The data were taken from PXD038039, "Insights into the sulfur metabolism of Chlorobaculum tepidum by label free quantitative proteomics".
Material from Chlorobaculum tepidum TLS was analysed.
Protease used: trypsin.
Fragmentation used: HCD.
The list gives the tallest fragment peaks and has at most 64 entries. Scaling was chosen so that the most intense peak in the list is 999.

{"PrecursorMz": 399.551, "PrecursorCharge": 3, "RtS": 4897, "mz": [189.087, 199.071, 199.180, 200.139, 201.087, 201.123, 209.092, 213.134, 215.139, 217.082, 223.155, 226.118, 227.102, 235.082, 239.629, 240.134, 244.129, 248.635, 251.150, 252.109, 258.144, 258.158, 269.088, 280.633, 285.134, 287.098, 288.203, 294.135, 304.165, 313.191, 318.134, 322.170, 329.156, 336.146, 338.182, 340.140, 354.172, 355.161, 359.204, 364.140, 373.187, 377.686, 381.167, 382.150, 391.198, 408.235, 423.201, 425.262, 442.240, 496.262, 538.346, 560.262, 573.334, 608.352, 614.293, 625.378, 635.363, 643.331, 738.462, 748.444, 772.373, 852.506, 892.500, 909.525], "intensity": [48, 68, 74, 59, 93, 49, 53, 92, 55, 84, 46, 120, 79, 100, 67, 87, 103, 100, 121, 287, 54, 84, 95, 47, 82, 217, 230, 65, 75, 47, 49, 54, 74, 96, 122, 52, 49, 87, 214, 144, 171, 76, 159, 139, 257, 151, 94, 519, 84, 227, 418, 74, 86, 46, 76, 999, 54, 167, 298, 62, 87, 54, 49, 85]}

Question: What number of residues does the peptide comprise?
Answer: Its length is 11 residues.

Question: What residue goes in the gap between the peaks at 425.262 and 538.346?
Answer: Gap of 113.084 observed, consistent with residue mass 113.084 for leucine or isoleucine (L/I).

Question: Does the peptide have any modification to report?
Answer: Modifications to report: none.

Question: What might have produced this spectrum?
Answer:
* ATDGNLSIHLR	99%

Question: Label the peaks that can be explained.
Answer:
y3^2: 213.13
int DGN: 287.10
y2: 288.20
y5^2: 313.19
int SIH: 338.18
y3-NH3: 408.24
y3: 425.26
y4: 538.35
y5-NH3: 608.35
y5: 625.38
y6: 738.46
y7: 852.51
y8-NH3: 892.50
y8: 909.53

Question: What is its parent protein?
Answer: Winged helix DNA-binding domain-containing protein (CT1182, Q8KD72), residues 50 to 60.

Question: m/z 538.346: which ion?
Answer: m/z 538.346, ion y4, the last 4 residues (IHLR), charge 1+.

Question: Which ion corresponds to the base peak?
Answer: m/z 625.378, ion y5, the last 5 residues (SIHLR), charge 1+.